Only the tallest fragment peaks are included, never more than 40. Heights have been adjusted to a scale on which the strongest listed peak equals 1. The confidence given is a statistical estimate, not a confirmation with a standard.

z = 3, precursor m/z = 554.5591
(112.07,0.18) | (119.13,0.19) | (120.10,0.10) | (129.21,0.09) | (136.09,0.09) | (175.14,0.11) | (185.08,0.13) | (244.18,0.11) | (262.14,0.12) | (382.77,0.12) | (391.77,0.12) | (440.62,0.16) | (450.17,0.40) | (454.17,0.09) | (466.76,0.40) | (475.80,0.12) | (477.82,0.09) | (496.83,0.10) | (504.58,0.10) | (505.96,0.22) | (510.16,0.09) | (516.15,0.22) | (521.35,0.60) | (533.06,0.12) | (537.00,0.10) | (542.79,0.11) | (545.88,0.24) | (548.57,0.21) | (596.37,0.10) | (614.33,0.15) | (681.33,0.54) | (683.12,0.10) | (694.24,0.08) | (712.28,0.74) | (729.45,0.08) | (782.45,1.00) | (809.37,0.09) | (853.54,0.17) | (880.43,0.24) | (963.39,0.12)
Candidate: KDS[+79.9663]GEDPATC[+57.0215]AFQR
Confidence: 99%
PTMs: phosphorylation on S3 and carbamidomethylation on C10
Elemental formula: C64H101N20O28PS
Monoisotopic mass: 1660.6553 Da
Precursor error: +0.1 ppm
Intensity explained: 67%
Organism: Homo sapiens
Neutral mass: 1660.655 Da
Residues whose order the peaks leave open: K1-D2, S3-D6, A11-Q13
Interpreted peaks: imm F 120.10, y1 175.14, b2 244.18, b8-H3PO4++ or y6++ 391.77, b8++ 440.62, y3 or b4-H2O 450.17, y8-H2O++ 466.76, y8++ 475.80, y4 521.35, parent-H2O+++ 548.57, b6-H3PO4 614.33, y5 681.33, b6-H2O 694.24, b6 712.28, y6 782.45, b7 809.37, y7 853.54, b8 880.43, b9-H2O 963.39

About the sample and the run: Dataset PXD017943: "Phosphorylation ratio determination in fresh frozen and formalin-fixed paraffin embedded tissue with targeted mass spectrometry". The sample is from Homo sapiens. The sample: material: fresh frozen brain tissue; clinical group: glioblastoma multiforme. Source instrument: Orbitrap Fusion Lumos. Fragments were measured at unit resolution, so match them within 0.5 m/z.